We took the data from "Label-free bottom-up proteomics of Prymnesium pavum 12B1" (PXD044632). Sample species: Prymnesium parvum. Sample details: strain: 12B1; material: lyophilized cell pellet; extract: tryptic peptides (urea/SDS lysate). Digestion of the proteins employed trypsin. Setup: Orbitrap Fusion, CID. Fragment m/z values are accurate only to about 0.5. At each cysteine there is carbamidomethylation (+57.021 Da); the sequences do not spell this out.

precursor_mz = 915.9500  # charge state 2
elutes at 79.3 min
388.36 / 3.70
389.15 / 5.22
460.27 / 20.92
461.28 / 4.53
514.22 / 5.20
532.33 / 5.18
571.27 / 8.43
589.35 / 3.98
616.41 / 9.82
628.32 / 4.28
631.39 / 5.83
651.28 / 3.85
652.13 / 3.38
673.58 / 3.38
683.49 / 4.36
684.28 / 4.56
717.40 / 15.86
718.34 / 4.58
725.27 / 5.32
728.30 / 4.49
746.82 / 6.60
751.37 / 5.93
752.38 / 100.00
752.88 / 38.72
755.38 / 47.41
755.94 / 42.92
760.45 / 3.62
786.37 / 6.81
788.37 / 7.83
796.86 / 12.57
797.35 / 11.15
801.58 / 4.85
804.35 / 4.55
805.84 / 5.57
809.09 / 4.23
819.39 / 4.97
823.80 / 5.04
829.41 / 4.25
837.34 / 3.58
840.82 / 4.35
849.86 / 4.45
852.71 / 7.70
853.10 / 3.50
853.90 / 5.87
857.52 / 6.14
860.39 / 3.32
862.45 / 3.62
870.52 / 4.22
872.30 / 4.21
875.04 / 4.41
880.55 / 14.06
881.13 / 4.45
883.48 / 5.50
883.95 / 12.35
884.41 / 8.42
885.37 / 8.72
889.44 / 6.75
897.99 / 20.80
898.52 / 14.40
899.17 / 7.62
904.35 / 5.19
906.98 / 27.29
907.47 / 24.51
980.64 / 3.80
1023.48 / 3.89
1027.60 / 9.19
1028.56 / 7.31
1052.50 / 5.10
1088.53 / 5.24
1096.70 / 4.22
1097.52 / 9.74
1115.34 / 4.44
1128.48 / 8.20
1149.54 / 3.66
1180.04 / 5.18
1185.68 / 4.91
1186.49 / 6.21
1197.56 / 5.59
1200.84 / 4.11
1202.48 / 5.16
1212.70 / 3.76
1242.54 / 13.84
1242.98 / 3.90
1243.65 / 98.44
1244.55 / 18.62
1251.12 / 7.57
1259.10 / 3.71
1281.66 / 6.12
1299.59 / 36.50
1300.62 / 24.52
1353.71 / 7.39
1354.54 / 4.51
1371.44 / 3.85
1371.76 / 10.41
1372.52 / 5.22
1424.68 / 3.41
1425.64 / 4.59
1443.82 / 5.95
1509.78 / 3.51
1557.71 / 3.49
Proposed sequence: YGTPIGGGTFYTGVANQK
Estimated confidence: near certain
Molecular formula: C83H123N21O26
Precursor mass error: -5.1 ppm
Matched intensity: 32%
Bonds covered: 11 of 17
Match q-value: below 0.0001
From protein: EF-hand domain-containing protein (AB1Y20_004720, A0AB34J039)
Position in protein: 102-119
Observed mass: 1829.885 Da
Fragment ions: 389.15 is y3 | 460.27 is y4 | 616.41 is y6 | 717.40 is y7 | 880.55 is y8 | 1027.60 is y9 | 1128.48 is y10 | 1185.68 is y11 | 1242.54 is y12 | 1299.59 is y13 | 1509.78 is y15 | 755.38 is y15++ | 532.33 is b5 | 589.35 is b6 | 804.35 is b9 | 1371.76 is b14 | 862.45 is y8-H2O | 1281.66 is y13-H2O | 571.27 is b6-H2O | 628.32 is b7-H2O | 786.37 is b9-H2O | 1197.56 is b12-H2O | 1353.71 is b14-H2O | 1424.68 is b15-H2O | 906.98 is precursor-H2O++ | 461.28 is y4 isotope | 718.34 is y7 isotope | 1028.56 is y9 isotope | 1300.62 is y13 isotope | 1354.54 is b14-H2O isotope